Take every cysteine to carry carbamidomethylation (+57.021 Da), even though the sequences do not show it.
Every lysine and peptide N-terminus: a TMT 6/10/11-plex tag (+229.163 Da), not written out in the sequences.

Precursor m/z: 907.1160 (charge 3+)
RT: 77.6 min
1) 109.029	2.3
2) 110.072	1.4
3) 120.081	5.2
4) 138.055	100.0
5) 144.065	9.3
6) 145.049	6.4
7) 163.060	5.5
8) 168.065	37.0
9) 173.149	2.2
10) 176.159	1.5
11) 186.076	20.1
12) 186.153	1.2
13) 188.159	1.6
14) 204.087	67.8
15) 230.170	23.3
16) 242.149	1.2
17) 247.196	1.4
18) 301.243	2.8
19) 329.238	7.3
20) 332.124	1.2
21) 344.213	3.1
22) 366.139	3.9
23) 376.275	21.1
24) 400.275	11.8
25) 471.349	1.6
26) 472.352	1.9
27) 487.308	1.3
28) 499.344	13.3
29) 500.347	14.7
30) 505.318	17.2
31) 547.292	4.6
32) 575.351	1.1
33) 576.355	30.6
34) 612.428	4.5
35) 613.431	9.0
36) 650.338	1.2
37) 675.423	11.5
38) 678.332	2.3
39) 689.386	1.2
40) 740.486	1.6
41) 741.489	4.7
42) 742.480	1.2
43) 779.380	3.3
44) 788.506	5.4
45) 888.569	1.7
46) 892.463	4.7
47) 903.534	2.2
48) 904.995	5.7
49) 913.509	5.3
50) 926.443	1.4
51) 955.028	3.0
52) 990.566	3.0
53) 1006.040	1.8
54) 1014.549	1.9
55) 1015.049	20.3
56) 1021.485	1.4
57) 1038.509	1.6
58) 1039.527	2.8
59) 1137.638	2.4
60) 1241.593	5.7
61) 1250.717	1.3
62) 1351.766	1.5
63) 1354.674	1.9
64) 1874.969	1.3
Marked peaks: 376.275 = y1+, 505.318 = y2+, 576.355 = y3+, 675.423 = y4+, 788.506 = y5+, 903.534 = y6+, 990.566 = y7+, 1137.638 = y8+, 1250.717 = y9+, 1351.766 = y10+, 344.213 = b1+, 689.386 = b4+, 1038.509 = b7+, 487.308 = y2-H2O+, 1021.485 = b7-NH3+, 138.055 = HexNAc fragment oxonium, 144.065 = HexNAc fragment oxonium, 168.065 = HexNAc-2H2O oxonium, 186.076 = HexNAc-H2O oxonium, 204.087 = HexNAc oxonium, 366.139 = HexHexNAc oxonium, 913.509 = Y0++, 1015.049 = Y1++, 120.081 = imm F, 230.170 = cleaved tag
Match: N[Glycan:HexNAc2Hex3]MTLFSDLVAEK via the M+1 peak (confidence 90%)
Explained intensity: 73%; Bond coverage: 11 of 11; Protein's organism: Homo sapiens

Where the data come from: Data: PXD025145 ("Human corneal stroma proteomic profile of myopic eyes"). Sample origin: Homo sapiens. Experimental condition: run type: fraction series; material: corneal stroma tissue (surgical lenticule); clinical group: myopia; tmt channels: low myopia (3 pools) and high myopia (3 pools); fraction: fraction 11. The sample was digested using trypsin. Fragment spectra were generated by HCD and measured on Q Exactive.